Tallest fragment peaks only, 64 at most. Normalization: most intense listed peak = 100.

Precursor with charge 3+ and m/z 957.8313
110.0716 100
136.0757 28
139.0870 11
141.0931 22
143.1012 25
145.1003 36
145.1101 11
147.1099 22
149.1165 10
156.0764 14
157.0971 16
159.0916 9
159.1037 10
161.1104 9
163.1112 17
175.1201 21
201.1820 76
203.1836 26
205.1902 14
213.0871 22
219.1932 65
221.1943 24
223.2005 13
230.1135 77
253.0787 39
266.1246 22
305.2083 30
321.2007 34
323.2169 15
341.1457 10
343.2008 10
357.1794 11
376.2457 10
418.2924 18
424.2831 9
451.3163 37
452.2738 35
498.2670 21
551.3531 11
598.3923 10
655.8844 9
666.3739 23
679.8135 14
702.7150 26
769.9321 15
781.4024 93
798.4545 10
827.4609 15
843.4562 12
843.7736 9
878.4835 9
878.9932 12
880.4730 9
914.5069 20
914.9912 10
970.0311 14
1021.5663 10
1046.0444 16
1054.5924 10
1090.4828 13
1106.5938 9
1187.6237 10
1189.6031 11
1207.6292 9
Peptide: [iTRAQ8plex]-FVDDPK[iTRAQ8plex]VEFAAVDC[Carbamidomethyl]TAHQTL - confident
Formula: C114[13C]14H199N31[15N]2O39S
Calculated monoisotopic mass: 2870.4734 Da
Precursor mass error: -0.5 ppm
Cleavages seen: 11 of 19
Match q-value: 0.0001
Measured neutral mass: 2870.472 Da
Peptide ends: one end was not made by the enzyme
Order taken from the database: P5-K6, V7-E8, V12-D13, C14-A16, H17-L20
Ion assignments: 498.27 y4 | 1046.04 y16++ | 452.27 b1 | 551.35 b2 | 666.37 b3 | 781.40 b4 | 655.88 b6++ | 769.93 b8++ | 843.46 b9++ | 878.99 b10++ | 914.51 b11++ | 1021.57 b13++ | 1187.62 b16++ | 343.20 y3-H2O | 424.28 a1 | 357.18 int AAVD | 110.07 imm. H

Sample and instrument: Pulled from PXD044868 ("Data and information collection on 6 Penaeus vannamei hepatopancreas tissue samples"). Material from Penaeus vannamei was analysed. Experimental condition: material: hepatopancreas; treatment: white spot syndrome virus infection; time: 12 h post infection. The peptides result from digestion with trypsin. Tandem mass spectra were obtained on Q Exactive HF.